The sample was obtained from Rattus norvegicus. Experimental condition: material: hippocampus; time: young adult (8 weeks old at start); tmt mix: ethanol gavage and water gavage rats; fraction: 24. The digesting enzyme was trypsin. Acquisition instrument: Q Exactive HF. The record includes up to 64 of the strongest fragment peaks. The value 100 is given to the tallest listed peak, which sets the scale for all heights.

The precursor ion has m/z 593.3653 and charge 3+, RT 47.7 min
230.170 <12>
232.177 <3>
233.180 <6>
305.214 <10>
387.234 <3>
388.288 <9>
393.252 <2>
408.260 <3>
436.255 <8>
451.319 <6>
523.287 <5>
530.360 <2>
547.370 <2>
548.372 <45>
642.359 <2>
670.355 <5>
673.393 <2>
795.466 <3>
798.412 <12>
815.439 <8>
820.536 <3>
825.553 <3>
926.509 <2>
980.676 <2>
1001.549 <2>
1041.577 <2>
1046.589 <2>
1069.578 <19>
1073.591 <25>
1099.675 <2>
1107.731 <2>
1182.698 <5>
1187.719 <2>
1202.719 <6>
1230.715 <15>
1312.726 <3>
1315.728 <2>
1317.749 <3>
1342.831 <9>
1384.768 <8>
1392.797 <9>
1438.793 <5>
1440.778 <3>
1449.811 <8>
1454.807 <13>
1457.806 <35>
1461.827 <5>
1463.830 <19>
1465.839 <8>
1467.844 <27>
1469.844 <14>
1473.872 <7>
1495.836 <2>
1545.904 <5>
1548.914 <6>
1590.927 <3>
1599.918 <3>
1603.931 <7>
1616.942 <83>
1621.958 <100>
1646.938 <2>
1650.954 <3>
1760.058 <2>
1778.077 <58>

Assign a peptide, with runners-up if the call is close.
1. (tmtpro)-MSFQK(tmtpro)PK(tmtpro)	confident, 99%

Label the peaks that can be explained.
y1 = 451.319, y2 = 548.372, y3 = 980.676, y6 = 1342.831, b1 = 436.255, b2 = 523.287, b3 = 670.355, b4 = 798.412, b5 = 1230.715, y2-H2O = 530.360, a1 = 408.260, a3 = 642.359, a5 = 1202.719, prec = 1778.077, tag ion = 305.214

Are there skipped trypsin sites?
No missed cleavages.